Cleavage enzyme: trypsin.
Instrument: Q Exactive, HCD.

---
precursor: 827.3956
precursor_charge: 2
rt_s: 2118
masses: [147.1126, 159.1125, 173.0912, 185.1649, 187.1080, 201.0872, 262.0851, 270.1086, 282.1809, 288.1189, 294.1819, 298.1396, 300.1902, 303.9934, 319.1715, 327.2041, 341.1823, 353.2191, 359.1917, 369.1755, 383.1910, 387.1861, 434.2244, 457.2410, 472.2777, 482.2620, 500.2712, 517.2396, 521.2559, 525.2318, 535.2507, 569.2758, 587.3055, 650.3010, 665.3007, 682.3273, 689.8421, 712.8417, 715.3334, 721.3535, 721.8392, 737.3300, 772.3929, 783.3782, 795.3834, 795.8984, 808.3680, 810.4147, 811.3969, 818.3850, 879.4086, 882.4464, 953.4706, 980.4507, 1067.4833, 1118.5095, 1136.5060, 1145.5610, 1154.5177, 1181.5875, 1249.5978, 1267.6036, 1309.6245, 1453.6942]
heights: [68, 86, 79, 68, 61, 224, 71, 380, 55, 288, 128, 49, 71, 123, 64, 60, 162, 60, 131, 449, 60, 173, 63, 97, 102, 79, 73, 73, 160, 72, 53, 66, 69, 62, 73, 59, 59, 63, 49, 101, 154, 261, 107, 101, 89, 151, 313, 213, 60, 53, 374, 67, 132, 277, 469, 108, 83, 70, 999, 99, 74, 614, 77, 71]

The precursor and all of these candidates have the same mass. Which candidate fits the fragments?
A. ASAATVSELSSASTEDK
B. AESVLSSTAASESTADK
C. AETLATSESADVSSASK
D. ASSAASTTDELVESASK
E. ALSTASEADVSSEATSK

B; AESVLSSTAASESTADK.

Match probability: 0.99
Fragment matches: 147.1126 -> y1, 159.1125 -> int. SV-CO, 173.0912 -> a2, 187.1080 -> int. SV, 201.0872 -> b2, 270.1086 -> b3-H2O, 282.1809 -> int. SVL-H2O, 288.1189 -> b3, 300.1902 -> int. SVL, 359.1917 -> a4, 369.1755 -> b4-H2O, 387.1861 -> b4, 434.2244 -> y4, 472.2777 -> a5, 482.2620 -> b5-H2O, 500.2712 -> b5, 521.2559 -> y5, 587.3055 -> b6, 650.3010 -> y6, 737.3300 -> y7, 808.3680 -> y8, 818.3850 -> p-H2O(2+), 879.4086 -> y9, 980.4507 -> y10, 1067.4833 -> y11, 1136.5060 -> y12-H2O, 1154.5177 -> y12, 1249.5978 -> y13-H2O, 1267.6036 -> y13, 1453.6942 -> y15